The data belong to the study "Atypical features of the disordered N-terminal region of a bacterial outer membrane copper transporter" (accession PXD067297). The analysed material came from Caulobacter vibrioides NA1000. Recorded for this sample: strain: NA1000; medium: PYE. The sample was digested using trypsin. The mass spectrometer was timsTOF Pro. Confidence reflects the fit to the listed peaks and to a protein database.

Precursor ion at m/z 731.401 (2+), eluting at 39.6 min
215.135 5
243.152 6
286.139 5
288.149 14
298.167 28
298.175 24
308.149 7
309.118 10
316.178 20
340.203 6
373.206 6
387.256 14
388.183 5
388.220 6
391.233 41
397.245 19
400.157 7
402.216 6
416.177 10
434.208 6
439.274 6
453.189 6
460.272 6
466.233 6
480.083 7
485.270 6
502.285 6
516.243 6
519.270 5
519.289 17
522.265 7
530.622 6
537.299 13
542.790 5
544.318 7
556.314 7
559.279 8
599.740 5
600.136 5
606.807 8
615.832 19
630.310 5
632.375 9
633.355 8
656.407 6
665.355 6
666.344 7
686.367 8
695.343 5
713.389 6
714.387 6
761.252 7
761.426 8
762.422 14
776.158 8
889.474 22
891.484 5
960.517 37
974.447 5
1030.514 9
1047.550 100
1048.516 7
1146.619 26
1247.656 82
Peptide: TITVSAQQ[Deamidated]LQFPK (confidence 75%) or TITVSAQ[Deamidated]QLQFPK (confidence 20%)
Positional isomers that this scan does not fully resolve.
Source protein: OAR protein (CCNA_00974, A0A0H3C6X0)
Organism: Caulobacter vibrioides
Observed mass: 1460.787 Da
Ions assigned (top candidate):
| m/z | ion |
|---|---|
| 391.23 | y3 |
| 519.29 | y4 |
| 632.38 | y5 |
| 761.43 | y6 |
| 889.47 | y7 |
| 960.52 | y8 |
| 1047.55 | y9 |
| 1146.62 | y10 |
| 1247.66 | y11 |
| 502.29 | b5 |
| 1030.51 | y9-NH3 |
| 615.83 | y11-NH3(2+) |
| 298.18 | b3-H2O |
| 397.25 | b4-H2O |
| 416.18 | internal SAQQ[Deamidated] |